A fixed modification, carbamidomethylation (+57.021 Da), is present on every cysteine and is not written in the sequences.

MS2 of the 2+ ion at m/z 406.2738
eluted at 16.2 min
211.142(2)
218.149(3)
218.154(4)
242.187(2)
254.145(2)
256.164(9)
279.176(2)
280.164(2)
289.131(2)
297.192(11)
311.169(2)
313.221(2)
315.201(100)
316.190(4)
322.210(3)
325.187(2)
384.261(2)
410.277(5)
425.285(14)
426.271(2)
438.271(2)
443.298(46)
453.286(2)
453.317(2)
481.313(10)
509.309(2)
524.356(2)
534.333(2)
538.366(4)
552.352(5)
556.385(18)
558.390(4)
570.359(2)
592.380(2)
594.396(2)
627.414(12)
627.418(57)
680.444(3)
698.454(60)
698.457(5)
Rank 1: LAAIKPAK
ID confidence: very strong
Share of listed intensity explained: 67%
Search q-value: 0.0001
From protein: Ribonucleoside-diphosphate reductase (CCNA_03607, A0A0H3CC10)
Residues: 19-26
Organism: Caulobacter vibrioides
Measured neutral mass: 810.533 Da
Order not shown by the fragments: A7-K8
Peak identities:
ion	m/z
y2	218.149
int. IK	242.187
b3	256.164
y3-18	297.192
int. AIK	313.221
y3	315.201
int. AAIK	384.261
int. AIKP	410.277
y4-18	425.285
y4-17	426.271
y4	443.298
y5	556.385
b6	594.396
y6	627.418
y7	698.457

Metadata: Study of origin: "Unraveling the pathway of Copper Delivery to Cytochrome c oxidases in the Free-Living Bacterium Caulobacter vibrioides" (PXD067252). The sample comes from Caulobacter vibrioides NA1000. The digest was prepared with trypsin. Instrument of acquisition: timsTOF Pro.